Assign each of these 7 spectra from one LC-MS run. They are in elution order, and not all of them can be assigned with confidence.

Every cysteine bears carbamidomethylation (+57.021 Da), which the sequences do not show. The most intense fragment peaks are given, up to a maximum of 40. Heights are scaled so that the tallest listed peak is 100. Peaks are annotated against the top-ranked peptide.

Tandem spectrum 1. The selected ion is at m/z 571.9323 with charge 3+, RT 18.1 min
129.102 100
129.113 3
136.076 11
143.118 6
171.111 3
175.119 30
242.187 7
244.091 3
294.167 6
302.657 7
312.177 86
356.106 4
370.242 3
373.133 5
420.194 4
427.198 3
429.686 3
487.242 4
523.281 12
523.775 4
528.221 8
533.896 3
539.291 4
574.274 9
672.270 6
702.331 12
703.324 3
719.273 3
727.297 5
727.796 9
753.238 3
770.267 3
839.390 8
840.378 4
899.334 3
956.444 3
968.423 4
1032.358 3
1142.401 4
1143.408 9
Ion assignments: y(1) +R = 175.119, y(2) +H = 312.177, y(3) +D = 427.198, y(4) +F = 574.274, y(5) +Q = 702.331, y(6) +H = 839.390, y(6) 2+ = 420.194, y(7) +E = 968.423, y(10) 2+ +DEM = 672.270, b(2) +LK = 242.187, b(3) +Q = 370.242, y(2)-H2O = 294.167, y(11)-H2O 2+ = 727.297, y(11)-NH3 2+ = 727.796, QD internal = 244.091, QDE internal = 373.133, HQFD internal = 528.221, imm R = 129.113
First choice: LKQDEMEHQFDHR isolated at M+1 - secure
Calculated monoisotopic mass: 1711.7737 Da

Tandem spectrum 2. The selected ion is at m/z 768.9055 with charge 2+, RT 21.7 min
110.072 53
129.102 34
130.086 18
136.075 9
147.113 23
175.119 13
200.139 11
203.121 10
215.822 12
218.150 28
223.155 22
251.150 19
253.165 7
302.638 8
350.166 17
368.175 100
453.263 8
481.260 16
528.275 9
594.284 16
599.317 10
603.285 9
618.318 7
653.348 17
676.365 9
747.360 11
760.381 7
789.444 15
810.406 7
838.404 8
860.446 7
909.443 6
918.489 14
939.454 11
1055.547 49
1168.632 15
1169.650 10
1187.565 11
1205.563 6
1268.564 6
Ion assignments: y(1) +K = 147.113, y(2) +A = 218.150, y(7) = 676.365, y(8) +L = 789.444, y(9) +E = 918.489, y(10) +H = 1055.547, y(10) 2+ = 528.275, y(11) +I = 1168.632, y(12) 2+ +H = 653.348, b(3) +MVH = 368.175, b(4) +I = 481.260, b(5) +H = 618.318, b(6) +E = 747.360, b(7) +L = 860.446, b(11) = 1205.563, b(11) 2+ = 603.285, y(1)-H2O = 129.102, y(1)-NH3 = 130.086, y(2)-H2O = 200.139, b(3)-H2O = 350.166, b(11)-H2O = 1187.565, b(11)-H2O 2+ = 594.284, a(2) = 203.121, a(4) = 453.263, HI-CO internal = 223.155, HI internal = 251.150, imm H = 110.072
First choice: MVHIHELNSGSIAK isolated at M+1 - secure
Calculated monoisotopic mass: 1534.7926 Da

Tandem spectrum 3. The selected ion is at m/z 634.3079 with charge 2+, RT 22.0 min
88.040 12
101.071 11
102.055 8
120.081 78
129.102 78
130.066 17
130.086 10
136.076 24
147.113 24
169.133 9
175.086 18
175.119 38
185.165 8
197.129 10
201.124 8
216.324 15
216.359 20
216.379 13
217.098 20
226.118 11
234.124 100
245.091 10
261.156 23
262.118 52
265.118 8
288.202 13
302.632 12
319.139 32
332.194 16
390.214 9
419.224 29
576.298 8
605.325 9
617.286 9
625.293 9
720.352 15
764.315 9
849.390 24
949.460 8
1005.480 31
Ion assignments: y(1) +K = 147.113, y(2) +N = 261.156, y(3) +A = 332.194, y(4) +S = 419.224, y(6) +SV = 605.325, y(7) +D = 720.352, y(8) +E = 849.390, y(10) +GV = 1005.480, b(2) +NF = 262.118, b(3) +G = 319.139, y(1)-H2O = 129.102, y(1)-NH3 = 130.086, b(2)-NH3 = 245.091, a(2) = 234.124, precursor-NH3 2+ = 625.293, imm D = 88.040, imm E = 102.055, imm F = 120.081
First choice: NFGVEDSVSANK isolated at M+1 - probable
Calculated monoisotopic mass: 1265.5888 Da

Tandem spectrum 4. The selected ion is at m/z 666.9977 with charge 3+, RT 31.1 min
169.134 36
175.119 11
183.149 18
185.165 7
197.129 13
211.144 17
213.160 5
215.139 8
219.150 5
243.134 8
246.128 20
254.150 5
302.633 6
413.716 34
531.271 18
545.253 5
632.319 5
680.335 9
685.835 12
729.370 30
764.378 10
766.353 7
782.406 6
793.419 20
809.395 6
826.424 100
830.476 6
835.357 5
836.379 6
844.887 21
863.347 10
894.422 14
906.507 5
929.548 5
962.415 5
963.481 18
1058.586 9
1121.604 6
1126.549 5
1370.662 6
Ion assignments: y(1) +R = 175.119, y(4) +PVC = 531.271, y(5) +T = 632.319, y(6) +P = 729.370, y(7) +P = 826.424, y(7) 2+ = 413.716, y(8) +H = 963.481, y(9) +Y = 1126.549, y(11) +PF = 1370.662, y(11) 2+ = 685.835, y(14) 2+ +GTC = 844.887, y(15) 2+ +V = 894.422, b(2) +LP = 211.144, y(7)-NH3 = 809.395, y(14)-NH3 2+ = 836.379, a(2) = 183.149, PV-CO internal = 169.134, PV internal = 197.129, PVG internal = 254.150, PFYH internal = 545.253
First choice: LPVGTCPFYHPPTPVCR isolated at M+1 - secure
Calculated monoisotopic mass: 1996.9652 Da

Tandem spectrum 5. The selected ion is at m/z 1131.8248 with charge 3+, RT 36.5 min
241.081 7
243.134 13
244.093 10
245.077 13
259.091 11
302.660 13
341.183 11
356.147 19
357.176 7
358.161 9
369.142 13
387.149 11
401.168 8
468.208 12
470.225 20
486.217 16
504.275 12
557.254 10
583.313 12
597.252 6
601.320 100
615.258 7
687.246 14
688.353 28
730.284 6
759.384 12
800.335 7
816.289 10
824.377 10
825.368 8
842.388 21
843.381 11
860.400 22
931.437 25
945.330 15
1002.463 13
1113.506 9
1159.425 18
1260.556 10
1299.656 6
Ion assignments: y(4) = 504.275, y(5) +P = 601.320, y(6) +S = 688.353, y(7) +A = 759.384, y(9) +GD = 931.437, y(10) +A = 1002.463, y(12) +EE = 1260.556, b(8) = 860.400, y(2)-H2O = 243.134, y(3)-H2O = 358.161, y(5)-H2O = 583.313, y(11)-H2O = 1113.506, y(11)-H2O 2+ = 557.254, b(4)-H2O = 387.149, b(5)-H2O = 486.217, b(6)-H2O = 615.258, b(7)-NH3 = 730.284, b(8)-H2O = 842.388, b(8)-NH3 = 843.381, EE-H2O internal = 241.081, EN internal = 244.093, ED internal = 245.077, EE internal = 259.091, PKD internal = 341.183, PEE internal = 356.147, ENL internal = 357.176, PKDE internal = 470.225, PEESED internal = 687.246
First choice: ESSTVENLPEESEDEEVDLEEAGDASPKDEL isolated at M+2 - probable
Calculated monoisotopic mass: 3390.4482 Da

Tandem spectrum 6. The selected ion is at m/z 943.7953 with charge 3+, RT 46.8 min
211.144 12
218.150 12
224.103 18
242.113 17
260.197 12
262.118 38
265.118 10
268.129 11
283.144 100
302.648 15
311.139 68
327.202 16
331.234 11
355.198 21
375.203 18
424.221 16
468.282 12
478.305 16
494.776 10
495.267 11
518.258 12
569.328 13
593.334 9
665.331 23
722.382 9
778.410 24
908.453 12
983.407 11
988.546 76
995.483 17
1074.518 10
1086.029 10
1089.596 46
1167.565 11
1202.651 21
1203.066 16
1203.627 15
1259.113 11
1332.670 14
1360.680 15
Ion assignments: y(2) +LK = 260.197, y(3) +A = 331.234, y(4) +F = 478.305, y(5) +D = 593.334, y(6) +E = 722.382, y(7) +W = 908.453, y(8) +S = 995.483, y(21) 2+ = 1259.113, b(2) +FY = 311.139, b(3) +L = 424.221, b(4) +A = 495.267, a(2) = 283.144
First choice: FYLAYIRPETQDSTFSWEDFALK isolated at M+2 - favoured / FYLAYIRPETQ(+0.98)DSTFSWEDFALK isolated at M+1 - outside chance
A deamidated peptide is hard to tell from a heavier isotope of the unmodified one.

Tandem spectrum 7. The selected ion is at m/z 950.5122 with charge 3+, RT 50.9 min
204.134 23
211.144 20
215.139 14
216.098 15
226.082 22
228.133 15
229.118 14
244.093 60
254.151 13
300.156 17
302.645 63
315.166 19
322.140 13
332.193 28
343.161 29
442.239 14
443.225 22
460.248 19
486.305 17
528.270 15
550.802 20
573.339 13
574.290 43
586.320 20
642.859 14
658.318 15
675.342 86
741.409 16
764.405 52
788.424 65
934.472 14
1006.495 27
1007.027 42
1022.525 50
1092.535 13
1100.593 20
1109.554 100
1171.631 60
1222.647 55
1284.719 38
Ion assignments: y(2) +GK = 204.134, y(3) +Q = 332.193, y(4) +Q = 460.248, y(5) +N = 574.290, y(6) +T = 675.342, y(7) +I = 788.424, y(9) +AY = 1022.525, y(10) +S = 1109.554, y(11) +I = 1222.647, b(4) = 486.305, b(5) +S = 573.339, b(10) = 1100.593, b(10) 2+ = 550.802, b(11) +A = 1171.631, b(11) 2+ = 586.320, b(12) +I = 1284.719, b(12) 2+ = 642.859, b(14) 2+ +NE = 764.405, y(3)-NH3 = 315.166, y(4)-H2O = 442.239, y(4)-NH3 = 443.225, y(6)-NH3 = 658.318, y(8)-NH3 = 934.472, y(10)-NH3 = 1092.535, PL internal = 211.144, TL internal = 215.139, TN internal = 216.098, NE-H2O internal = 226.082, IN internal = 228.133, LD internal = 229.118, NE internal = 244.093, PTT internal = 300.156, SAY internal = 322.140, NEV internal = 343.161
First choice: KPLFSPTTLDAINEVISAYITNQQGK isolated at M+1 - secure
Calculated monoisotopic mass: 2847.5018 Da

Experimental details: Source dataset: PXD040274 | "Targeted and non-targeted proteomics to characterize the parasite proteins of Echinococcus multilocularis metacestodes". The sample comes from Echinococcus multilocularis. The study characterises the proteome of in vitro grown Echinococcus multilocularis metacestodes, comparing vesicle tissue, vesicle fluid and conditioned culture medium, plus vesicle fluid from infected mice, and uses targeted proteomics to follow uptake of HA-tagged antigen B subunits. The sample: material: metacestode vesicle tissue; method: nanoLC C18, Q Exactive, data-dependent label-free. The peptides come from proteins digested with trypsin. Ions fragmented via HCD.